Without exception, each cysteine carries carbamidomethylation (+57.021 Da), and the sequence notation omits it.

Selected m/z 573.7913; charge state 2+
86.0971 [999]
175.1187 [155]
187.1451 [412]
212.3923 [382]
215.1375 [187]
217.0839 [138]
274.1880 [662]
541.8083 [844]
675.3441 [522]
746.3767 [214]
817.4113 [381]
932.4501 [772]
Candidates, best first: {"ITDAATANDVR": 0.99}
Mods: none; Molecular formula: C46H79N15O19; Mass error: +0.3 ppm; Bonds covered: 6 of 10; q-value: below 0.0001; Order taken from the database: I1-T2, T6-D9
Fragment annotation:
86.0971 [999] <L/I immonium>
175.1187 [155] <y1+>
187.1451 [412] <a2+>
212.3923 [382] <n/a>
215.1375 [187] <b2+>
217.0839 [138] <n/a>
274.1880 [662] <y2+>
541.8083 [844] <n/a>
675.3441 [522] <y6+>
746.3767 [214] <y7+>
817.4113 [381] <y8+>
932.4501 [772] <y9+>

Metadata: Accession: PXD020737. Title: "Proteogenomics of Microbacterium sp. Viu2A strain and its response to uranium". The sample comes from Microbacterium sp. Sample details: strain: Viu2A. The proteins underwent trypsin digestion. The measurements were made on Q Exactive HF.